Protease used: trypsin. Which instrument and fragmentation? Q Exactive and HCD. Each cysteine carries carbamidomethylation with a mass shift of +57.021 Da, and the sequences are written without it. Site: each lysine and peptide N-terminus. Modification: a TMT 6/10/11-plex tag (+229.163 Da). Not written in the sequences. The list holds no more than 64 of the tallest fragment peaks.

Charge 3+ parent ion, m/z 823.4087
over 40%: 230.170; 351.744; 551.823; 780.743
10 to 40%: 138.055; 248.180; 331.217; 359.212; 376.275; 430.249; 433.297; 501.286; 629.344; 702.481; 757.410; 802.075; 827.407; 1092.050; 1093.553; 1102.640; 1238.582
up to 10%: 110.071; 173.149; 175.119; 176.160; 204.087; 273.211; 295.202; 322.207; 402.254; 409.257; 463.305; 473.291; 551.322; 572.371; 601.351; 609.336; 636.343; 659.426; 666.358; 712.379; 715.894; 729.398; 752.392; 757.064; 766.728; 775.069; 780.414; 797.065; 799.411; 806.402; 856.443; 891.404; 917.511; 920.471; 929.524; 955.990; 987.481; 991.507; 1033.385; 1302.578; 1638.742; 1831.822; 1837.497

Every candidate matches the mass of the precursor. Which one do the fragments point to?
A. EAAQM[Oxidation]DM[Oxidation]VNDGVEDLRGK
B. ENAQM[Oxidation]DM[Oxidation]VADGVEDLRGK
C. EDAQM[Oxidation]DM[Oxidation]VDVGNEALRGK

It is A, EAAQM[Oxidation]DM[Oxidation]VNDGVEDLRGK. The number of matched b and y ions is 16 for A, 10 for B and 6 for C.

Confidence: firm
Fragment annotation: 230.17 intact tag, 295.20 y3++, 331.22 a1, 351.74 y4++, 359.21 b1, 376.28 y1, 402.25 a2, 409.26 y5++, 430.25 b2, 433.30 y2, 473.29 a3, 501.29 b3, 551.82 y8++, 572.37 y3-NH3, 601.35 a4, 609.34 y9++, 629.34 b4, 666.36 y10++, 702.48 y4, 712.38 b5-CH4SO, 715.89 y11++, 802.08 p-CH4SO+++, 827.41 b6-CH4SO, 891.40 b6, 929.52 y6-NH3, 1102.64 y8, 1302.58 b10-CH4SO